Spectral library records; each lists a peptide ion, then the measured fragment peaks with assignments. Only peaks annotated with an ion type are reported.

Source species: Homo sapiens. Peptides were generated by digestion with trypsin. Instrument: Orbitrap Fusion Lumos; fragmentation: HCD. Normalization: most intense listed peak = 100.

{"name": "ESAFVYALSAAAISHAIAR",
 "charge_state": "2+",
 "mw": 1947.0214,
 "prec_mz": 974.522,
 "peaks": {"175.120": [12, "y1"],"270.110": [18, "b3-H2O"],"272.162": [10, "internal-ALS"],"288.121": [23, "b3"],"306.147": [15, "internal-SAF"],"342.216": [11, "y3-NH3"],"343.200": [25, "internal-ALSA"],"407.196": [15, "a4"],"417.179": [11, "b4-H2O"],"435.191": [21, "b4"],"516.249": [16, "b5-H2O"],"534.257": [10, "b5"],"567.332": [12, "y5"],"654.372": [26, "y6"],"767.454": [17, "y7"],"838.487": [27, "y8"],"909.531": [42, "y9"],"980.569": [33, "y10"],"1067.601": [100, "y11"],"1180.685": [62, "y12"],"1251.726": [64, "y13"],"1414.789": [86, "y14"],"1513.862": [18, "y15"]}}
Conf.: 99%

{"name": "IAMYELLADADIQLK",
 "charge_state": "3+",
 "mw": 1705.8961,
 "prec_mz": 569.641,
 "peaks": {"157.134": [17, "a2"],"185.129": [20, "b2"],"260.198": [19, "y2"],"300.158": [12, "internal-LAD"],"302.100": [15, "internal-DAD"],"316.171": [10, "b3"],"357.182": [10, "internal-DIQ"],"370.247": [12, "y3-H2O"],"371.230": [15, "y3-NH3"],"373.137": [12, "internal-ADAD"],"388.258": [21, "y3"],"406.199": [26, "internal-YEL"],"415.185": [11, "internal-DADI"],"424.156": [21, "internal-MYE"],"495.194": [26, "internal-AMYE"],"501.343": [36, "y4"],"537.241": [14, "internal-MYEL"],"541.314": [57, "y10-H2O²⁺"],"580.283": [16, "a5"],"608.278": [58, "b5"],"616.369": [47, "y5"],"687.407": [51, "y6"],"721.363": [45, "b6"],"802.434": [90, "y7"],"873.472": [100, "y8"],"986.555": [19, "y9"]}}
Conf.: 99%

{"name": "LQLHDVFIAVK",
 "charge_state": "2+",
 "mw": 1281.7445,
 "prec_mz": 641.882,
 "peaks": {"120.081": [52, "Imm-F"],"129.103": [42, "y1-H2O"],"130.087": [39, "y1-NH3"],"147.114": [70, "y1"],"242.151": [100, "b2"],"246.183": [37, "y2"],"304.164": [95, "b5²⁺"],"317.221": [32, "y3"],"464.770": [47, "y8²⁺"],"521.313": [23, "y9²⁺"],"576.834": [26, "y10-NH3²⁺"],"607.323": [23, "b5"],"706.392": [41, "b6"],"791.471": [48, "y7"],"853.464": [81, "b7"],"928.530": [62, "y8"],"966.545": [37, "b8"],"1037.584": [45, "b9"],"1041.616": [54, "y9"]}}
Conf.: 99%